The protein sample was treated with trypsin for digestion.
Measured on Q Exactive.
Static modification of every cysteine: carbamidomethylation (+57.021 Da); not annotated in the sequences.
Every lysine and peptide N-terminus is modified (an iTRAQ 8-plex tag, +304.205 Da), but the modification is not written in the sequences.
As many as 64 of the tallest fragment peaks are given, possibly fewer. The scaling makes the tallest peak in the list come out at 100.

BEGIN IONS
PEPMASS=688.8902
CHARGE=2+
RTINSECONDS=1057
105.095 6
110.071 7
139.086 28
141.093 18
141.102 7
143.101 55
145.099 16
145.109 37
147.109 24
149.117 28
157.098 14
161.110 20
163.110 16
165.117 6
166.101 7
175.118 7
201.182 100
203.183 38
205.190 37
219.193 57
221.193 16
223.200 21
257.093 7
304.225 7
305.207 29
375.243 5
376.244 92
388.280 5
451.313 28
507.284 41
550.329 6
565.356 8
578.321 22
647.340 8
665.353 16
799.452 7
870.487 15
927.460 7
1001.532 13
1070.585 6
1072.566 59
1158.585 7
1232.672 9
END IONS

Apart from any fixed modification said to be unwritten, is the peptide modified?
The answer is no.

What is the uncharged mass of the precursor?
It comes to 1375.766 Da, via (m/z − 1.00728) × 2.

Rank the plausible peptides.
AMASFNK
Confidence: 0.99
Next best: none

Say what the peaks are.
[(305.207, "tag ion"), (376.244, "b1"), (451.313, "y1"), (507.284, "b2"), (550.329, "a3"), (565.356, "y2"), (578.321, "b3"), (647.340, "b4-H2O"), (665.353, "b4"), (799.452, "y4"), (870.487, "y5"), (1001.532, "y6")]

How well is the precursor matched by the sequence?
Taking 688.8944 as the calculated m/z, the error equals -6.2 ppm.

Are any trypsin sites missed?
No missed cleavages.